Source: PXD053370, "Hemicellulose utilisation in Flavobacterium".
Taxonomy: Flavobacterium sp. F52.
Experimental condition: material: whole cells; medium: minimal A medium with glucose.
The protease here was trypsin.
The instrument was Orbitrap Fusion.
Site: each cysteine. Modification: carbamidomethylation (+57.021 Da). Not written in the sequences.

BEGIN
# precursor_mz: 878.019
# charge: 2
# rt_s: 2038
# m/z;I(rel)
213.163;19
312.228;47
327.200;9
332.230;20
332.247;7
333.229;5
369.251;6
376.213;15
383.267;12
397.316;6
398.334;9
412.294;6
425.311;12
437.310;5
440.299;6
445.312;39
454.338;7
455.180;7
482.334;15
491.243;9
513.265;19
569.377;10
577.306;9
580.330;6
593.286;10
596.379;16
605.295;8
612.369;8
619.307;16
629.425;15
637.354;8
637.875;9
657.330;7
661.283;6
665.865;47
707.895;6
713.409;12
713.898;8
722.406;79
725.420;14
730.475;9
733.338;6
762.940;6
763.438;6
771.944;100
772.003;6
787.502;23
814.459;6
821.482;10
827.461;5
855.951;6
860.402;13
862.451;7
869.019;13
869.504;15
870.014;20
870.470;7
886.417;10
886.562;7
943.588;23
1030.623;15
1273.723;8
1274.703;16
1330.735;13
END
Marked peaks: {"332.230": "y3", "445.312": "y4", "629.425": "y6", "730.475": "y7", "787.502": "y8", "886.562": "y9", "943.588": "y10", "1030.623": "y11", "580.330": "y12(2+)", "1273.723": "y14", "637.354": "y14(2+)", "1330.735": "y15", "665.865": "y15(2+)", "722.406": "y16(2+)", "771.944": "y17(2+)", "821.482": "y18(2+)", "213.163": "b2", "312.228": "b3", "425.311": "b4", "482.334": "b5", "596.379": "b7", "725.420": "b8", "713.409": "y16-18(2+)", "713.898": "y16-17(2+)", "762.940": "y17-18(2+)", "763.438": "y17-17(2+)", "397.316": "a4", "454.338": "a5", "869.019": "parent-18(2+)", "869.504": "parent-17(2+)", "327.200": "internal VLGG", "369.251": "internal VVLG", "412.294": "internal ILGK"}
Candidates:
* LVVLGGGESGVGTAILGKK (99%)
Modified residues: none
Molecular formula: C78H139N21O24
Theoretical neutral mass: 1754.0302 Da
Bonds covered: 14 of 18
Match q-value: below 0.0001
Residues the ladder does not order: A14-I15, G17-K19